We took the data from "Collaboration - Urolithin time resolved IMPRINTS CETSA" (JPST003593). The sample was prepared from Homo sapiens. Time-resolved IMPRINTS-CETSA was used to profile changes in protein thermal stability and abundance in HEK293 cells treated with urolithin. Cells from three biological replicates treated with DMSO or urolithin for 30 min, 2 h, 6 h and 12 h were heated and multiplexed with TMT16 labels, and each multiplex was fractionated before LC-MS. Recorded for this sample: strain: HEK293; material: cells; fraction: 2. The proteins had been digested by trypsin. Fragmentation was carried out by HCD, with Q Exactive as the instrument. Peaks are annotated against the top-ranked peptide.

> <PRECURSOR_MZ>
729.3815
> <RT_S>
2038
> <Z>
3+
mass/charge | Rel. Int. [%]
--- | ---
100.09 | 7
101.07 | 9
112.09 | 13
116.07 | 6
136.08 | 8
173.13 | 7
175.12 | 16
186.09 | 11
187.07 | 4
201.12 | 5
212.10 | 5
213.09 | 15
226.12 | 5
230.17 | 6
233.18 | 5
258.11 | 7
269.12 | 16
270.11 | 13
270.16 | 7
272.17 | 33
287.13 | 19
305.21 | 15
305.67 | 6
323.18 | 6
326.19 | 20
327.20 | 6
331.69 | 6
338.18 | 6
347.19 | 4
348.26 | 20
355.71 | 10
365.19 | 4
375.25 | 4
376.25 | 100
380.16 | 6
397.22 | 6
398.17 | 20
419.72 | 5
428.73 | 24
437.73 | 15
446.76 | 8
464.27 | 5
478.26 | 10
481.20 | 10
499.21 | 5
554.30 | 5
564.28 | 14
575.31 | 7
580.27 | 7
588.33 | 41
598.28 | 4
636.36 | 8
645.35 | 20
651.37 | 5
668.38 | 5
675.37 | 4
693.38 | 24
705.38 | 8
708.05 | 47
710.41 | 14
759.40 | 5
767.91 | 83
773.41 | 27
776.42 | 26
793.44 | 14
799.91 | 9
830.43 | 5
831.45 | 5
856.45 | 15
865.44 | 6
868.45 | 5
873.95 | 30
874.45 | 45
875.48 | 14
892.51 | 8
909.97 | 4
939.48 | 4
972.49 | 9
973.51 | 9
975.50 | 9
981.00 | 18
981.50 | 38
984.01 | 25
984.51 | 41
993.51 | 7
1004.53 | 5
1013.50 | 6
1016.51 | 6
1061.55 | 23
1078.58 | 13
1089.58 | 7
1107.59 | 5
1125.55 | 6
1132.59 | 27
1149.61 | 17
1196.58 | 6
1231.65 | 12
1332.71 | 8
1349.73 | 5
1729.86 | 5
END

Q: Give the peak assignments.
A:
175.12 y1
272.17 y2
327.20 y5^2
710.41 y6
355.71 y6^2
799.91 y15^2
376.25 b1
588.33 b3
645.35 b4
773.41 b5
874.45 b6
270.16 y4-17^2
636.36 y5-17
693.38 y6-17
347.19 y6-17^2
793.44 y7-64
892.51 y8-64
939.48 y8-17
1078.58 y10-64
1125.55 y10-17
1149.61 y11-64
1196.58 y11-17
1349.73 y13-64
767.91 y15-64^2
856.45 b6-18
348.26 a1
708.05 p-64^3
258.11 internal AGE
269.12 internal GQT-18
270.11 internal PDG
287.13 internal GQT
398.17 internal PDGQ
499.21 internal PDGQT
598.28 internal PDGQTV
101.07 immonium Q
112.09 immonium R-17
305.21 cleaved tag

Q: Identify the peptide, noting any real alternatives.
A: (tmtpro)-APDGQTVAGEVM(ox)GPQRPR (confident, 99%)

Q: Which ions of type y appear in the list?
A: y1, y2, y5, y6 and y15.

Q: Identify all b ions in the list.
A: b1, b3, b4, b5 and b6.